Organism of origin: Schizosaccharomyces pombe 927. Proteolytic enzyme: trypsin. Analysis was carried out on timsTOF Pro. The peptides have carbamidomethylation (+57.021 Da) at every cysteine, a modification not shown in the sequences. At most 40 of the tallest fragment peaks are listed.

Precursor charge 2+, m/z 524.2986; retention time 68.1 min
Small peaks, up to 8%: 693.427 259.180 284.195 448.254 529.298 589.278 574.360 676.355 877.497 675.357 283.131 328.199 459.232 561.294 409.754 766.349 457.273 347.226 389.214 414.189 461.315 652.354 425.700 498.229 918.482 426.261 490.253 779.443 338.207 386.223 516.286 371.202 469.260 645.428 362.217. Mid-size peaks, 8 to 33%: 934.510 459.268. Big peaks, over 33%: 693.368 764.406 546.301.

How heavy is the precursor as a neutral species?
First m/z − 1.00728, then × 2: 1046.583 Da.

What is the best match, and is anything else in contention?
LGLAFSGGGLR
Certainty: high, 85%
Other contenders: LGIAFSGGGLR (very low, 10%)
The sequence fits with Ile and with Leu.

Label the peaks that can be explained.
b3 at 284.195 | y3-NH3 at 328.199 | y5 at 459.268 | y6 at 546.301 | y7-H2O at 675.357 | y7 at 693.368 | y8 at 764.406 | y9 at 877.497 | y10 at 934.510

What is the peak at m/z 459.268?
m/z 459.268, ion y5, the last 5 residues (GGGLR), charge 1+.